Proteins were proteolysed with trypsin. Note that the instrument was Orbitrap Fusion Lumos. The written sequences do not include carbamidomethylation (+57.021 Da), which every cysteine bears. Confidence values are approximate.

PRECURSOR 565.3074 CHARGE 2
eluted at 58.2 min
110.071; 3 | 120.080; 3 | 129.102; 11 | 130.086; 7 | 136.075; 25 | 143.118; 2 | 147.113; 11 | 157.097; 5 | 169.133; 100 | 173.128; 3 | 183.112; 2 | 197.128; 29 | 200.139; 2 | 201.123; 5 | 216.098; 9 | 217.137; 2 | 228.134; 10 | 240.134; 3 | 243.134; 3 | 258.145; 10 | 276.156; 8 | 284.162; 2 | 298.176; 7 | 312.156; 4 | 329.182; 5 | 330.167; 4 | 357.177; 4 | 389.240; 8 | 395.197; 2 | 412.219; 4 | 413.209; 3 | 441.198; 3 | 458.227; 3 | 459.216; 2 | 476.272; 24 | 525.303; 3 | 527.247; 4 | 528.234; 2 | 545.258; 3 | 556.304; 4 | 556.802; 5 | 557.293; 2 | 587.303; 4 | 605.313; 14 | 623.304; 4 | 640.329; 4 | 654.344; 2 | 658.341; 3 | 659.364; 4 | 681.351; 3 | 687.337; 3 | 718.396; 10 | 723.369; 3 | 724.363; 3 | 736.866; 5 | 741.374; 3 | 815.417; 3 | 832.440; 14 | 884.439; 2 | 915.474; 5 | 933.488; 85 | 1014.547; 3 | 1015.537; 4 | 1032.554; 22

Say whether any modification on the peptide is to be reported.
Negative.

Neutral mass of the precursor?
It comes to 1128.600 Da, via (m/z − 1.00728) × 2.

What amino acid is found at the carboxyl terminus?
It is lysine (K).

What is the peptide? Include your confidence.
PVTNLESLEK
ID confidence: 99%

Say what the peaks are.
a2 at 169.133, y8 at 933.488, b2 at 197.128, y4 at 476.272, y9 at 1032.554, y7 at 832.440, y5 at 605.313, y1 at 147.113, y1-18 at 129.102, y6 at 718.396, int(NL) at 228.134, y2-18 at 258.145, int(TN) at 216.098, y2 at 276.156, y3 at 389.240, b3 at 298.176, y1-17 at 130.086, prec-18^2+i at 556.802, int(TNL) at 329.182, y8-18 at 915.474, int(VT) at 201.123, b4 at 412.219, y9-17 at 1015.537, prec-18^2 at 556.304, int(NLE) at 357.177, y5-18 at 587.303, int(LES-18) at 312.156, int(LES) at 330.167, b7-18 at 723.369, int(TNLE) at 458.227, int(LE) at 243.134, b5 at 525.303, int(VT-28) at 173.128, b7 at 741.374, y7-17 at 815.417, y9-18 at 1014.547, int(NL-28) at 200.139, int(VT-18) at 183.112, b6 at 654.344

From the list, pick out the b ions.
b2, b3, b4, b5, b6 and b7.